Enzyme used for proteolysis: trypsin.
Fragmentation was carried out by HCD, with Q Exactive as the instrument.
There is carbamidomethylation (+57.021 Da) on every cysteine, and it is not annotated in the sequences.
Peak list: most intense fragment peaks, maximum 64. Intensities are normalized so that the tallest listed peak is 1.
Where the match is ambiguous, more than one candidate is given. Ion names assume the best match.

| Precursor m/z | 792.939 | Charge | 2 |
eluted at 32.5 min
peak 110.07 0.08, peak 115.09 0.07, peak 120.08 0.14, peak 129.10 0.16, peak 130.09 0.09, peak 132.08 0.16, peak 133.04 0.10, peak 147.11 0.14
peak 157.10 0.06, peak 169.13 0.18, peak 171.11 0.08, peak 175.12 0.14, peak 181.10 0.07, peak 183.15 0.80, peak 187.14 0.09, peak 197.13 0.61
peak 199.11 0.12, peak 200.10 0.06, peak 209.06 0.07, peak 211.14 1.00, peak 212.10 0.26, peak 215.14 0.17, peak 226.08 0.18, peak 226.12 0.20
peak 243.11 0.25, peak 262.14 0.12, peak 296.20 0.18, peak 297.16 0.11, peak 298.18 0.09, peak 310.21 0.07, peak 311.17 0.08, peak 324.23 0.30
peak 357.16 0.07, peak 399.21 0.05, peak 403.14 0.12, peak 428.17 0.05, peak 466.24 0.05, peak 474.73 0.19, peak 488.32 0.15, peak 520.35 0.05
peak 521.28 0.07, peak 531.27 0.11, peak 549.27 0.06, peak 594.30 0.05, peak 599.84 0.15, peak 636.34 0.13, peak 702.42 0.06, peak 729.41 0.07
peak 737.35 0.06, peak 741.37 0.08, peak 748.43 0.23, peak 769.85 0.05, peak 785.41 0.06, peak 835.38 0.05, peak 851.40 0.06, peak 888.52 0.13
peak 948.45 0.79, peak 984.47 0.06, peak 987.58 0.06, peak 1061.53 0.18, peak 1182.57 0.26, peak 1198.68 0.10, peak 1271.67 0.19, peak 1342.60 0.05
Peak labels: 147.11 (y1) | 521.28 (y4) | 737.35 (y6) | 851.40 (y7) | 948.45 (y8) | 474.73 (y8²⁺) | 1061.53 (y9) | 531.27 (y9²⁺) | 1271.67 (y11) | 636.34 (y11²⁺) | 215.14 (b2) | 129.10 (y1-H2O) | 130.09 (y1-NH3) | 197.13 (b2-H2O) | 296.20 (b3-H2O) | 187.14 (a2) | 298.18 (TVP internal) | 310.21 (VPI internal) | 324.23 (PIL internal) | 133.04 (immonium C(cam))
Call: LTVPILPNSECTLK
Reliability: very high
Runners-up: none
Calculated monoisotopic mass: 1583.8593 Da; Intensity explained: 38%; Cleavages seen: 8 of 13; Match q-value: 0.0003; Order not fixed by the main ion series: L1-T2, P4-I5, S9-E10, C11-L13
Looks chimeric with: NQCPTGWFQFGSR, 2+, precursor 792.86. Ions: 175.12 (y1) | 243.11 (b2) | 403.14 (b3) | 466.24 (y4) | 594.30 (y5) | 741.37 (y6) | 984.47 (y8) | 1182.57 (y10) | 1342.60 (y11)